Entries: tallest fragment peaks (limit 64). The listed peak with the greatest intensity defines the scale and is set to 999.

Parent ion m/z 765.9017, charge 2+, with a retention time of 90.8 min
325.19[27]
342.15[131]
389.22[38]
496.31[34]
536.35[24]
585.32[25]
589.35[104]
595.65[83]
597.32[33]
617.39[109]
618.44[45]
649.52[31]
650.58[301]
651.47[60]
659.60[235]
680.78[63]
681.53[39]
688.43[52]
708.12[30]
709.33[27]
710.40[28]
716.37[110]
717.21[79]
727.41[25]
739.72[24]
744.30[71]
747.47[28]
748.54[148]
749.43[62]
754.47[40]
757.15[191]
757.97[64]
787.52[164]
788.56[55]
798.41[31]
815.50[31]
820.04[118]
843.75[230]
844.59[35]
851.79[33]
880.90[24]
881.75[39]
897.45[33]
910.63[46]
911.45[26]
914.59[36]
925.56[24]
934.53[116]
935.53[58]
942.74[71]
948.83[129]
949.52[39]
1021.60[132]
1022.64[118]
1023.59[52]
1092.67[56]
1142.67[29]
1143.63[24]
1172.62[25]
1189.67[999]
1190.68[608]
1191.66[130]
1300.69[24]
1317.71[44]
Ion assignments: 389.22 -> y4, 617.39 -> y6 +S[+27.9949]L, 787.52 -> y8 +AV, 934.53 -> y9 +F, 1021.60 -> y10 +S, 1092.67 -> y11 +A, 1189.67 -> y12 +P, 595.65 -> y12²⁺, 1317.71 -> y13 +Q, 659.60 -> y13²⁺, 342.15 -> b3 +VNQ, 597.32 -> b6 +PAS, 744.30 -> b7 +F, 815.50 -> b8 +A, 914.59 -> b9 +V, 1142.67 -> b11 +S[+27.9949]L, 1172.62 -> y12-NH3, 1300.69 -> y13-NH3, 650.58 -> y13-H2O²⁺, 325.19 -> b3-NH3, 727.41 -> b7-NH3, 798.41 -> b8-NH3, 897.45 -> b9-NH3, 716.37 -> y7 or y14²⁺, 757.15 -> parent-H2O²⁺, 618.44 -> y6+i, 788.56 -> y8+i, 935.53 -> y9+i, 1143.63 -> b11+i, 1190.68 -> y12+i
ID: VNQPASFAVS[+27.9949]LNGAK 0.85; else none of these 0.15
Modified residues: formylation on S10 | Elemental formula: C67H107N19O22 | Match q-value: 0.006 | Organism: Homo sapiens | Precursor neutral mass: 1529.789 Da | Order taken from the database: V1-N2, S10-L11, N12-K15

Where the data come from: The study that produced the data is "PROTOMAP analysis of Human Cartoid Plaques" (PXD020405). Sample species: Homo sapiens. 100 µg protein extract separated on 10% SDS-PAGE; each lane cut into 22 bands, in-gel trypsin digestion; label-free LC-MS/MS on LTQ or LTQ Orbitrap Velos. The sample: material: carotid atherosclerotic plaque tissue; clinical group: carotid atherosclerosis; method: SDS-PAGE in-gel tryptic digest, label-free LC-MS/MS; fraction: gel band 1. The digest was prepared with trypsin. Frag. method: CID. Fragment tolerance: 0.5 m/z.